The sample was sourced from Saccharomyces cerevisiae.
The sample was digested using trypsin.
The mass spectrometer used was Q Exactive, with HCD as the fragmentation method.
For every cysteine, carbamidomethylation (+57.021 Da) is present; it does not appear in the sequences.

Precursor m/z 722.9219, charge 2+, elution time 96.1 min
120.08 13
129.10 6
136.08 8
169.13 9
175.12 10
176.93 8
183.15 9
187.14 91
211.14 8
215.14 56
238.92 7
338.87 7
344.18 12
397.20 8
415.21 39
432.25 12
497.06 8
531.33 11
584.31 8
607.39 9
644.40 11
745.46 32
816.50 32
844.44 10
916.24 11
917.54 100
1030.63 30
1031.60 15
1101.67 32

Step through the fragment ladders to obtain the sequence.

The precursor ion at m/z 722.9219 carries charge 2+, so its neutral mass is 1443.829 Da.

Reading the y ions from the C-terminus, with water plus a proton (19.018) as the start:
y1 175.12: +156.10 = R
y? 432.25: +257.13 = a gap (could be A + W, or E + K, or R + T, in either order)
y? 531.33: +99.08 = V
y? 644.40: +113.07 = L/I
y? 745.46: +101.06 = T
y? 816.50: +71.04 = A
y? 917.54: +101.04 = T
y? 1030.63: +113.09 = L/I
y? 1101.67: +71.04 = A
The last y ion falls 343.17 short of MH+, which corresponds to an unassigned stretch

b-ion ladder, read starting at the N-terminus, from a single proton (1.007):
b2 215.14: +214.13 = a gap (could be L/I + T, in either order)
b3 344.18: +129.04 = E
b4 415.21: +71.03 = A

Together the steps give [214.13 Da]EALTATLV[257.13 Da]R, with each open stretch written as its mass. I and L are not distinguished.

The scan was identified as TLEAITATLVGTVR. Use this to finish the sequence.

214.13 Da is TL, whose residues add up to 214.132.
257.13 Da is GTV, whose residues add up to 257.138.
Calculated mass 1443.830 Da; observed 1443.829 Da.

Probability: 0.99
Peak annotations: 917.54 [y9] | 187.14 [a2] | 215.14 [b2] | 415.21 [b4] | 1101.67 [y11] | 816.50 [y8] | 745.46 [y7] | 1030.63 [y10] | 432.25 [y4] | 344.18 [b3] | 644.40 [y6] | 531.33 [y5] | 175.12 [y1] | 397.20 [b4-H2O]